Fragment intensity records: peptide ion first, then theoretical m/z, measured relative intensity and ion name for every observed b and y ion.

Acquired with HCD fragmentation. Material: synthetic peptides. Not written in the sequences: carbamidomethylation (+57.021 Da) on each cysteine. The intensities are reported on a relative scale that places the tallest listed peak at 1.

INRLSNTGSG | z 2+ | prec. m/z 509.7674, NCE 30
163.071;1.000(y2)  220.093;0.177(y3)  228.134;0.118(b2)
321.140;0.206(y4)  384.235;0.265(b3)  400.225;0.294(b7 2+)
428.735;0.206(b8 2+)  472.251;0.118(b9 2+)  497.319;0.177(b4)
584.352;0.323(b5)  698.394;0.676(b6)  799.442;0.412(b7)
856.464;0.971(b8)  905.444;0.412(y9)

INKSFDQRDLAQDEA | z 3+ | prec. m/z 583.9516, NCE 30
219.098;0.050(y2)  228.134;0.180(b2)  334.124;0.080(y3)
353.182;0.030(b6 2+)  356.229;0.060(b3)  443.261;0.080(b4)
462.183;0.030(y4)  552.775;0.130(b9 2+)  609.317;0.270(b10 2+)
644.836;0.590(b11 2+)  705.357;0.150(b6)  708.865;0.330(b12 2+)
766.379;1.000(b13 2+)  818.882;0.040(y14 2+)  830.900;0.250(b14 2+)
1104.543;0.050(b9)  1288.664;0.030(b11)

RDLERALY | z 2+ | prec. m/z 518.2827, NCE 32
182.081;0.734(y1)  272.135;0.583(b2)  295.165;0.266(y2)
335.685;1.000(b5 2+)  371.204;0.595(b6 2+)  385.219;0.240(b3)
427.746;0.772(b7 2+)  514.262;0.519(b4)  522.303;0.481(y4)
651.346;0.203(y5)  764.430;0.924(y6)  879.457;0.797(y7)

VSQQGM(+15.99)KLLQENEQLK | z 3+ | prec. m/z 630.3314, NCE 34
147.113;0.460(y1)  187.108;0.350(b2)  260.197;0.420(y2)
315.166;0.060(b3)  388.192;0.050(b7 2+)  388.255;0.260(y3)
443.225;0.140(b4)  444.725;0.050(y7 2+)  501.267;0.040(y8 2+)
517.298;0.230(y4)  621.856;0.200(y10 2+)  631.341;0.580(y5)
647.282;0.070(b6)  695.374;0.090(y11 2+)  723.885;0.430(y12 2+)
760.384;0.940(y6)  775.377;0.110(b7)  787.914;0.220(y13 2+)
851.943;0.040(y14 2+)  888.461;1.000(b8)  895.459;0.350(y15 2+)
1001.526;0.930(y8)  1114.610;0.480(y9)  1242.705;0.140(y10)
1446.762;0.030(y12)

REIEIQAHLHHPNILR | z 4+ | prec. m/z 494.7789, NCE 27
175.119;0.048(y1)  306.695;1.000(y5 2+)  375.224;0.095(y6 2+)
379.553;0.095(y9 3+)  401.287;0.095(y3)  443.754;0.048(y7 2+)
455.578;0.048(b11 3+)  483.613;0.095(y12 3+)  489.262;0.095(b8 2+)
500.296;0.095(y8 2+)  515.330;0.143(y4)  525.943;0.048(b13 3+)
528.278;0.238(b4)  545.804;0.095(b9 2+)  568.825;0.190(y9 2+)
604.344;0.238(y10 2+)  612.383;0.286(y5)  614.333;0.381(b10 2+)
641.362;0.143(b5)  668.373;0.095(y11 2+)  682.863;0.428(b11 2+)
769.420;0.048(b6)  840.457;0.048(b7)  1090.600;0.048(b9)
1227.659;0.048(b10)

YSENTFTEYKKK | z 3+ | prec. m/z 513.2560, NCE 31
147.113;0.080(y1)  251.103;0.147(b2)  275.208;0.067(y2)
283.687;0.013(y4 2+)  398.732;0.040(y6 2+)  403.303;0.040(y3)
472.266;0.040(y7 2+)  522.790;0.080(y8 2+)  566.366;0.107(y4)
579.811;0.200(y9 2+)  595.236;0.040(b5)  644.333;0.347(y10 2+)
687.849;1.000(y11 2+)  695.409;0.080(y5)  796.456;0.213(y6)
943.525;0.080(y7)  1044.572;0.040(y8)  1158.615;0.040(y9)

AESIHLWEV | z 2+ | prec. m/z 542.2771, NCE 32
118.086;1.000(y1)  201.087;0.949(b2)  247.129;0.089(y2)
288.119;0.127(b3)  419.216;0.101(b7 2+)  483.738;0.063(b8 2+)
538.262;0.772(b5)  651.346;0.987(b6)  683.351;0.266(y5)
796.435;0.063(y6)  837.425;0.734(b7)  883.467;0.430(y7)
966.468;0.696(b8)  1012.510;0.063(y8)

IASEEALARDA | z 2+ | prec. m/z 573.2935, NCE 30
185.128;0.560(b2)  205.082;0.040(y2)  272.160;0.120(b3)
273.156;0.010(y5 2+)  361.183;0.130(y3)  401.203;0.030(b4)
432.220;0.330(y4)  437.717;0.020(y8 2+)  471.256;0.020(b9 2+)
481.233;0.030(y9 2+)  528.770;0.020(b10 2+)  530.246;0.040(b5)
545.304;0.300(y5)  601.283;0.050(b6)  616.341;0.480(y6)
714.367;0.010(b7)  745.384;0.470(y7)  874.427;0.190(y8)
941.505;0.020(b9)  961.458;1.000(y9)  1032.496;0.390(y10)

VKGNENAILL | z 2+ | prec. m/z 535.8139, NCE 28
132.102;0.420(y1)  245.186;0.580(y2)  357.182;0.070(b7 2+)
413.725;0.060(b8 2+)  470.267;0.070(b9 2+)  528.278;0.060(b5)
642.321;0.040(b6)  713.358;0.600(b7)  826.442;1.000(b8)
939.526;0.290(b9)